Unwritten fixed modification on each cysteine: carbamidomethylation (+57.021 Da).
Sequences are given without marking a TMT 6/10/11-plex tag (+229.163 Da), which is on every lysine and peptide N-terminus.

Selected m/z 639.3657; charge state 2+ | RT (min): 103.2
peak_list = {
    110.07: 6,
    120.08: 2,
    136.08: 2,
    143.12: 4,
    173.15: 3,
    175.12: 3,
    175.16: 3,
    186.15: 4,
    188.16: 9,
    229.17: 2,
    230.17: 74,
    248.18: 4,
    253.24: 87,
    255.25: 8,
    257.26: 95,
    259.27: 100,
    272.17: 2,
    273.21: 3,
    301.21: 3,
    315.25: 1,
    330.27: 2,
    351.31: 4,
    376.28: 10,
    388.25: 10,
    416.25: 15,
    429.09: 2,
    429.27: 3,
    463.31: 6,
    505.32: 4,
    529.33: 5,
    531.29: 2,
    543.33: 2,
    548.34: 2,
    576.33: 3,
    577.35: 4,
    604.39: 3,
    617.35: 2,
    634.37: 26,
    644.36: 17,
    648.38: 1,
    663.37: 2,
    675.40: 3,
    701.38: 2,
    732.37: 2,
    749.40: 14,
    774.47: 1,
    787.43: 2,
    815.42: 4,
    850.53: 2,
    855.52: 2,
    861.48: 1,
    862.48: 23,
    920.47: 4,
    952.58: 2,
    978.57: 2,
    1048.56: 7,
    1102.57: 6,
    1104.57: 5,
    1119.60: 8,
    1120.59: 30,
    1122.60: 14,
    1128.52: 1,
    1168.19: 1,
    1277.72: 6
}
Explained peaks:
y1 +K 376.28
y2 +S 463.31
y3 +N 577.35
y4 +G 634.37
y5 +D 749.40
y6 +L 862.48
b1 +W 416.25
b2 +L 529.33
b3 +D 644.36
b4 +G 701.38
b5 +N 815.42
y4-17 617.35
y5-17 732.37
a1 388.25
a5 787.43
precursor 1277.72
intact tag 230.17
Sequences that fit:
  WLDGNSK, almost certain
Calculated monoisotopic mass: 1276.7181 Da
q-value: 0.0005
Protein's organism: Mytilus galloprovincialis
Likely interfering peptide: AQFVVEK [z=2] - b2 429.27, y2 505.32, b3 576.33, y3 604.39, b4 675.40, b5 774.47, y5 850.53

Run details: The origin of the sample is Mytilus galloprovincialis. Sample details: run type: fraction series; material: gills; mixed conditions: control, solvent control (acetone) and TDCPP 10 µg/L at 7 and 28 days; extract: high pH reversed-phase peptide fraction; fraction: fraction 6. Proteins were cut into peptides with trypsin. Spectra were acquired on LTQ Orbitrap Elite.